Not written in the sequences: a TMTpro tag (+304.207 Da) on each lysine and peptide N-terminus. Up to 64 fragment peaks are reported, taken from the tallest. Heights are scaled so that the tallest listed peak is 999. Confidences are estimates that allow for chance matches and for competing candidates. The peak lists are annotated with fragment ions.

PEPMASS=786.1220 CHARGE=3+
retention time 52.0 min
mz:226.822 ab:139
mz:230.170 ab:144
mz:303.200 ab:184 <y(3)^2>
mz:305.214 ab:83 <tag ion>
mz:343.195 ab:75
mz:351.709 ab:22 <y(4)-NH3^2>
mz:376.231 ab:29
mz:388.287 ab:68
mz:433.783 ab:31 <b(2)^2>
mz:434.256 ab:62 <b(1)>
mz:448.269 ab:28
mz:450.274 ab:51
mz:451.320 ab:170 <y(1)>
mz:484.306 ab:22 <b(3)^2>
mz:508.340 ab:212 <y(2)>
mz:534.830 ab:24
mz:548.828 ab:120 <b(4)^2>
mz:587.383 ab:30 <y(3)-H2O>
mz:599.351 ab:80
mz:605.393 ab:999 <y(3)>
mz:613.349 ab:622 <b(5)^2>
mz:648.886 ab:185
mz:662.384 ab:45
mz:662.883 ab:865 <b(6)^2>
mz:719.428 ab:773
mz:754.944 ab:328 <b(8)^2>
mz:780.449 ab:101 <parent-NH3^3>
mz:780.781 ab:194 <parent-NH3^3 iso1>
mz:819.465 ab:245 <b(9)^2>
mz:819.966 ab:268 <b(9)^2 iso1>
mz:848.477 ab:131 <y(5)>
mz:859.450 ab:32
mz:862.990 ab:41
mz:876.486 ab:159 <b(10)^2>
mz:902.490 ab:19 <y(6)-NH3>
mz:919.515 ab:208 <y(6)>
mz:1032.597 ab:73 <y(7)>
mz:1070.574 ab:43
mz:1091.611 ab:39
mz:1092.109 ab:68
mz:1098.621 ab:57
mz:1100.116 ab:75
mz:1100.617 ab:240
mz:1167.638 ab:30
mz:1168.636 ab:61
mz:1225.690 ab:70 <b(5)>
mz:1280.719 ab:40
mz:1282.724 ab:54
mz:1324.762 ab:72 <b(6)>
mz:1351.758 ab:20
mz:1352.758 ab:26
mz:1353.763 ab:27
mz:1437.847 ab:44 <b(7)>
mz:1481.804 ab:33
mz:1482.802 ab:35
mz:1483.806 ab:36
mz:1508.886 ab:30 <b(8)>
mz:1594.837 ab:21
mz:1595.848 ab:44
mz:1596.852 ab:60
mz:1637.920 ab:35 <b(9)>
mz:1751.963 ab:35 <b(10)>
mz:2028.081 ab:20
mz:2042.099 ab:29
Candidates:
  EKTEEVIAENPGK (0.99)
PTMs: only the fixed ones
Formula: C85[13C]21H177N19[15N]6O33
Share of listed intensity explained: 66%
Bonds covered: 12 of 12
Stretches of unproven order: none

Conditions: Protein cleavage by trypsin. Spectra were acquired on Orbitrap Fusion Lumos.